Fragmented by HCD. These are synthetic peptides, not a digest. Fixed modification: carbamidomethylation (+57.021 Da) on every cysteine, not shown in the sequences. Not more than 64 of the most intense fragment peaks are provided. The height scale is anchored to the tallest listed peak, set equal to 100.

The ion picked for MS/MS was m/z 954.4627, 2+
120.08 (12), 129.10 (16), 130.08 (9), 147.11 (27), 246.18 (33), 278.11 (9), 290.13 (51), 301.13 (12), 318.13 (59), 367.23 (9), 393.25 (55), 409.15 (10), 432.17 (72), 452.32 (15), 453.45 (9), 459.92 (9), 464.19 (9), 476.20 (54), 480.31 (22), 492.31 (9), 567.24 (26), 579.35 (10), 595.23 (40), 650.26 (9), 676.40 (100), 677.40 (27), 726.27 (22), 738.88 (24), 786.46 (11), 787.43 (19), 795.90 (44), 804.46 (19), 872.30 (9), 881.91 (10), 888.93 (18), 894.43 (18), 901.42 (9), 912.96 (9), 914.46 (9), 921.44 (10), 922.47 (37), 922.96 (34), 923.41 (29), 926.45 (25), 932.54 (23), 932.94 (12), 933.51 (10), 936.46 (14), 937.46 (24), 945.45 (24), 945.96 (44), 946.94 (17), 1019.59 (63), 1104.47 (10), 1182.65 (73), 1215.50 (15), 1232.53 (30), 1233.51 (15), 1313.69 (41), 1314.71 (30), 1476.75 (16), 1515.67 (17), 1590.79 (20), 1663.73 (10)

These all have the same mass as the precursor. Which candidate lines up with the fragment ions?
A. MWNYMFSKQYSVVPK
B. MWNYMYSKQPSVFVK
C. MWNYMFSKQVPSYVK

B

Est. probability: 0.99
Matched peaks: 676.40 [y(6)], 1182.65 [y(10)], 432.17 [b(3)], 1019.59 [y(9)], 318.13 [b(2)], 393.25 [y(3)], 290.13 [a(2)], 795.90 [y(13)^2], 945.96 [precursor-NH3^2], 1313.69 [y(11)], 595.23 [b(4)], 246.18 [y(2)], 1232.53 [b(9)], 147.11 [y(1)], 567.24 [a(4)], 945.45 [precursor-H2O^2], 738.88 [y(12)^2], 932.54 [y(8)], 726.27 [b(5)], 1590.79 [y(13)], 787.43 [y(7)-NH3], 804.46 [y(7)], 888.93 [y(14)^2], 1515.67 [b(12)], 1476.75 [y(12)], 129.10 [y(1)-H2O], 1215.50 [b(9)-NH3], 301.13 [internal-WN], 120.08 [imm F], 786.46 [y(7)-H2O], 1104.47 [b(8)], 579.35 [y(5)], 409.15 [internal-NYM], 278.11 [internal-NY], 492.31 [y(4)], 464.19 [internal-WNY], 872.30 [b(6)-NH3], 130.08 [y(1)-NH3]